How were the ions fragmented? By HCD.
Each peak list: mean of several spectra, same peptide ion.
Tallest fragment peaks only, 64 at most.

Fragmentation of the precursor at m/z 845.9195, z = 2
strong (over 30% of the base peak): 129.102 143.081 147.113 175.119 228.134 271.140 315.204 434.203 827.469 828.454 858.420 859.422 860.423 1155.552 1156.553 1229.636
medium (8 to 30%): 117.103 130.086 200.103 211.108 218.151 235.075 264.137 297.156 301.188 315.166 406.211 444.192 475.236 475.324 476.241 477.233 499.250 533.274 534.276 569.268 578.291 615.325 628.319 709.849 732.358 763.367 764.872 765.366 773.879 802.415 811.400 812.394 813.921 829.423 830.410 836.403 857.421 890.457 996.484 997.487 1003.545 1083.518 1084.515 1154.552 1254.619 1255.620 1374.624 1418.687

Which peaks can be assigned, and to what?
mz,ion
129.102,y1-H2O+
130.086,y1-NH3+
147.113,y1+
211.108,b2-NH3+
228.134,b2+
297.156,b3-H2O+
315.166,b3+
444.192,b4-H2O+
475.324,y4+
615.325,y11++
732.358,y13++
813.921,precursor-CH4SO++
890.457,y8+
1003.545,y9+
1229.636,y11+

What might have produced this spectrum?
1. VQSM[+15.9949]PEINDADKTVK | 99%

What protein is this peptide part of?
Outer membrane protein assembly factor BamA (bamA, P0A940), residues 322 to 336.

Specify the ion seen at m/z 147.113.
m/z 147.113, ion y1+, the last residue (K), charge 1+.